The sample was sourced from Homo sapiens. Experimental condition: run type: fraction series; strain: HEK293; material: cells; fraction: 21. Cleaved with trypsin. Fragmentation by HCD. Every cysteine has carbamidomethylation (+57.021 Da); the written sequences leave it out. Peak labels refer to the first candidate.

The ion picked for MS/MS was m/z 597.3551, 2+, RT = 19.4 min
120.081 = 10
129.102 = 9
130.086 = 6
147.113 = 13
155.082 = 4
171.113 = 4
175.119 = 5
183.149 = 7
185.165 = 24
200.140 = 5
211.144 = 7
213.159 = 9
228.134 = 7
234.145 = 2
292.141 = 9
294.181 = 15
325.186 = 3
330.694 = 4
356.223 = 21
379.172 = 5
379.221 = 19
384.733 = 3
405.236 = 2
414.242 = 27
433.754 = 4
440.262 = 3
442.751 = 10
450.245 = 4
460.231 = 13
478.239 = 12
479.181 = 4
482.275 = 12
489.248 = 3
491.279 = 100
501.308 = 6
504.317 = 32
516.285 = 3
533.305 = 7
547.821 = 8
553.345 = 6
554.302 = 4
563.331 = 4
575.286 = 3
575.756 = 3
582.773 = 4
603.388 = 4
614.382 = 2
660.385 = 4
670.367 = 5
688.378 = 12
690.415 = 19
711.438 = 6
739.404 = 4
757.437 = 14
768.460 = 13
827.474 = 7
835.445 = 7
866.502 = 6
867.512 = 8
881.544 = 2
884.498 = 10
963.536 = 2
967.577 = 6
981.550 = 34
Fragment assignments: y1 +K 147.11, y2 +F 294.18, y4 +PL 504.32, y5 +V 603.39, y6 +S 690.42, y7 +H 827.47, y7 2+ 414.24, y8 +G 884.50, y8 2+ 442.75, y9 +P 981.55, y9 2+ 491.28, y10 2+ +L 547.82, b2 +VL 213.16, y1-H2O 129.10, y1-NH3 130.09, y7-H2O 2+ 405.24, y9-H2O 963.54, y9-H2O 2+ 482.28, a2 185.17, internal PG 155.08, internal LP-CO 183.15, internal LP 211.14, internal PGH 292.14, internal PGHS 379.17, internal PGHSV 478.24, F immonium 120.08
Top candidate: VLPGHSVPLFK
Probability correct: 99%
Next best: none close
PTMs: none
Molecular formula: C58H92N14O13
Precursor mass error: -1.0 ppm
Explained intensity: 63%
Bond coverage: 9 of 10
Source protein: DNA topoisomerase 2-binding protein 1 (TOPBP1, Q92547)
Residues: 1422-1432
Species: Homo sapiens
Precursor neutral mass: 1192.696 Da
Order not shown by the fragments: P8-L9